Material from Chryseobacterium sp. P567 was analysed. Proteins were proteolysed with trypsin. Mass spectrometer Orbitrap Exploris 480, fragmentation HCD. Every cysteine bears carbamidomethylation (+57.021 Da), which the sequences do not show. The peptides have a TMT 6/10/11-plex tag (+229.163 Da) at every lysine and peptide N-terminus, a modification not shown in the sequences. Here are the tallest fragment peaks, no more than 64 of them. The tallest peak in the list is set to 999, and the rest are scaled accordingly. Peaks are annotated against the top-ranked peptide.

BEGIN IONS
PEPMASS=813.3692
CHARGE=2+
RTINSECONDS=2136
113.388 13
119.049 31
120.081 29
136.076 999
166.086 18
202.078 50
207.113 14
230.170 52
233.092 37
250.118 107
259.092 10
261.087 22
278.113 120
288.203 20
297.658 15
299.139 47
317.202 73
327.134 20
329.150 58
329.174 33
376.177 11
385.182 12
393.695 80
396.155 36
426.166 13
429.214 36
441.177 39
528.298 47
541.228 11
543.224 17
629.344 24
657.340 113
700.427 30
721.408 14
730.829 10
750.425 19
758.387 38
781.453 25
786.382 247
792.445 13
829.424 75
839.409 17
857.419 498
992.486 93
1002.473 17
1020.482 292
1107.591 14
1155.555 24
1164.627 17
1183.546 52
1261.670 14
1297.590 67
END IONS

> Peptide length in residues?
11 residues long.

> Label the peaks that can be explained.
Imm-F = 120.081; Imm-Y = 136.076; y(1) = 166.086; whole tag = 230.170; int(YN-28) = 250.118; int(EE) = 259.092; int(YN) = 278.113; int(YY-28) = 299.139; b(1) = 317.202; int(YY) = 327.134; y(2) = 329.150; y(3)-17 = 426.166; int(YYN) = 441.177; b(3) = 528.298; int(PNEEA) = 541.228; a(4) = 629.344; b(4) = 657.340; a(5) = 758.387; b(5) = 786.382; a(6) = 829.424; b(6)-18 = 839.409; b(6) = 857.419; a(7) = 992.486; b(7)-18 = 1002.473; b(7) = 1020.482; a(8) = 1155.555; b(8) = 1183.546; b(9) = 1297.590

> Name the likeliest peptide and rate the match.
{"SPNEEAYYNYF": 0.99}